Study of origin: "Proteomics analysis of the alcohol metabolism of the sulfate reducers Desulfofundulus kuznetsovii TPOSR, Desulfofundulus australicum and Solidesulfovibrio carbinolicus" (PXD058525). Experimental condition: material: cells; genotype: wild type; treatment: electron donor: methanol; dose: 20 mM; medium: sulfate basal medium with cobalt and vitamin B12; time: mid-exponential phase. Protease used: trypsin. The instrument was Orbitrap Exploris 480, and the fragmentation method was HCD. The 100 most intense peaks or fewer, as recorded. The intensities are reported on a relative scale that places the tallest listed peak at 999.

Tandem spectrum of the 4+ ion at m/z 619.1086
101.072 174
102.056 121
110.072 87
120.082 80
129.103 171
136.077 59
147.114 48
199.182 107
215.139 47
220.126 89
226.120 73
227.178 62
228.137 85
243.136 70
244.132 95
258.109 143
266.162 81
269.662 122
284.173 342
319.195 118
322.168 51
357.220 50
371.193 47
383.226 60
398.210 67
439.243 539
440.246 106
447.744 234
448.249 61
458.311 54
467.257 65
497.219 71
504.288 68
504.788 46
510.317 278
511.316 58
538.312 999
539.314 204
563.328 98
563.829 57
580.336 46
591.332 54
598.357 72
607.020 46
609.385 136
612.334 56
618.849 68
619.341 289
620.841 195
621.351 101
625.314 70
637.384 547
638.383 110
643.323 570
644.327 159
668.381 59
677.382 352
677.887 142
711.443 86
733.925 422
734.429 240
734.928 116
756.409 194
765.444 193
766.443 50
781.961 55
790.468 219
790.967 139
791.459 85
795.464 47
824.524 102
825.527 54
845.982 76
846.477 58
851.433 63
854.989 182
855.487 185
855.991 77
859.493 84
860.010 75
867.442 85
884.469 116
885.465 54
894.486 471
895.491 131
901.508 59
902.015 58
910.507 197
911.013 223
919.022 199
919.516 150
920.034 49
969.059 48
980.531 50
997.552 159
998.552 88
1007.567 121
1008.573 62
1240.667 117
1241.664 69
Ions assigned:
147.114	y1 +K
284.173	y2 +H
643.323	y5 +PFD
322.168	y5 2+
756.409	y6 +L
884.469	y7 +Q
997.552	y8 +L
563.328	y9 2+ +K
1240.667	y10 +D
620.841	y10 2+
677.382	y11 2+ +I
733.925	y12 2+ +L
790.468	y13 2+ +L
854.989	y14 2+ +E
919.022	y15 2+ +Q
439.243	b4
220.126	b4 2+
538.312	b5 +V
269.662	b5 2+
637.384	b6 +V
319.195	b6 2+
765.444	b7 +Q
383.226	b7 2+
894.486	b8 +E
447.744	b8 2+
1007.567	b9 +L
504.288	b9 2+
129.103	y1-H2O
266.162	y2-H2O
625.314	y5-H2O
867.442	y7-NH3
980.531	y8-NH3
612.334	y10-NH3 2+
668.381	y11-H2O 2+
781.961	y13-NH3 2+
845.982	y14-H2O 2+
910.507	y15-NH3 2+
510.317	a5
609.385	a6
199.182	internal LL-CO
215.139	internal EL-CO
226.120	internal PQ
227.178	internal LL
228.137	internal QV
243.136	internal EL
244.132	internal DK
258.109	internal QE
371.193	internal QEL
497.219	internal PFDH
101.072	imm Q
102.056	imm E
110.072	imm H
120.082	imm F
440.246	b4 iso1
448.249	b8 2+ iso1
504.788	b9 2+ iso1
511.316	a5 iso1
539.314	b5 iso1
563.829	y9 2+ iso1
638.383	b6 iso1
644.327	y5 iso1
677.887	y11 2+ iso1
734.429	y12 2+ iso1
734.928	y12 2+ iso2
766.443	b7 iso1
790.967	y13 2+ iso1
846.477	y14-H2O 2+ iso1
855.487	y14 2+ iso1
855.991	y14 2+ iso2
885.465	y7 iso1
895.491	b8 iso1
911.013	y15-NH3 2+ iso1
919.516	y15 2+ iso1
998.552	y8 iso1
1008.573	b9 iso1
1241.664	y10 iso1
Candidate sequences:
1) RGPQVVQELLIDKLQLPFDHK (confident)
Modifications: none; Molecular formula: C113H185N31O31; Matched intensity: 87%; Backbone bonds with an ion: 15 of 20; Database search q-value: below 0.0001